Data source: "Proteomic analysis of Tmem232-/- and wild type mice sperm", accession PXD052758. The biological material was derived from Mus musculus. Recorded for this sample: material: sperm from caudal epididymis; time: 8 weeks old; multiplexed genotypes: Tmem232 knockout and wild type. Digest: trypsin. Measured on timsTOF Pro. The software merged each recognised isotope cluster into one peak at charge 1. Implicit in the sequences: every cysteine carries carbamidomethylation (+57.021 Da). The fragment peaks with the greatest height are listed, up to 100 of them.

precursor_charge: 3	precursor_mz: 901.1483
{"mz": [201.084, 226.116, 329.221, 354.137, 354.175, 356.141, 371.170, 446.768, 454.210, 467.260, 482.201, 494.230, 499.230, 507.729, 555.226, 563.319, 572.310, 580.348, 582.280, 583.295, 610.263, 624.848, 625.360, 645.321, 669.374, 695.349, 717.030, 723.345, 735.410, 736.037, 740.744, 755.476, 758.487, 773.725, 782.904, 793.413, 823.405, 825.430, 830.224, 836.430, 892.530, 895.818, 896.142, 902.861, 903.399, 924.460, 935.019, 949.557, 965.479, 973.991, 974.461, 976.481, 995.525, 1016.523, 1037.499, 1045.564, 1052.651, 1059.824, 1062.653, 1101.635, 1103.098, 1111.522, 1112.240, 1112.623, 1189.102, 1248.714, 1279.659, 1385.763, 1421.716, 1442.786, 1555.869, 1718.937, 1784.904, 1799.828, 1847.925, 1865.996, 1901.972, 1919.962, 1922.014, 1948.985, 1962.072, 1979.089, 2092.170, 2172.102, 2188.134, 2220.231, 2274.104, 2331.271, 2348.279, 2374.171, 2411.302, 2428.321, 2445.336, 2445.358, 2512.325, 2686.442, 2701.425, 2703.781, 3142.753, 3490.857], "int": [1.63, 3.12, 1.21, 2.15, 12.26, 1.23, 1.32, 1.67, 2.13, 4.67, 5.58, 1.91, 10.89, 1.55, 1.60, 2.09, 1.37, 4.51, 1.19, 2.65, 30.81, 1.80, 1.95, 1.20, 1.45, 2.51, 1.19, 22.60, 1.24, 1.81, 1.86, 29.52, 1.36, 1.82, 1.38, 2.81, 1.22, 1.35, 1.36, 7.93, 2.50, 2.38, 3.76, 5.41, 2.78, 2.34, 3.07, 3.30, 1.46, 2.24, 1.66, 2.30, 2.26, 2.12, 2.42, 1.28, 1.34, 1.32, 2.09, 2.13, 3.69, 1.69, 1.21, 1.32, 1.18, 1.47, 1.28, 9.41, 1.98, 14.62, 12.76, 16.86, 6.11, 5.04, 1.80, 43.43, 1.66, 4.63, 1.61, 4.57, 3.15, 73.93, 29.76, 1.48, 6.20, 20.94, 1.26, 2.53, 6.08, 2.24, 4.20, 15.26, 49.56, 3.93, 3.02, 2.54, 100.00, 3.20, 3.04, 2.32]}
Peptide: CLPQQ[Ammonia-loss]IIFYIGHGELGHPAILVSR
Certainty: 0.65
Other candidates: CLPQ[Ammonia-loss]QIIFYIGHGELGHPAILVSR (prob. 0.10); another sequence or form (prob. 0.25)
Observed mass: 2700.423 Da
Assigned peaks (first sequence): y7 (755.476), y8 (892.530), y8++ (446.768), y9 (949.557), y10 (1062.653), y12 (1248.714), y12++ (624.848), y13 (1385.763), y14 (1442.786), y15 (1555.869), y16 (1718.937), y17 (1865.996), y18 (1979.089), y19 (2092.170), y21 (2331.271), y22 (2428.321), b3 (371.170), b4 (499.230), b5 (610.263), b6 (723.345), b7 (836.430), b17++ (973.991), y18-NH3 (1962.072), y22-NH3 (2411.302), b4-NH3 (482.201), b8-H2O (965.479), a6 (695.349), precursor (2701.425), int PQQ[Ammonia-loss]II (563.319)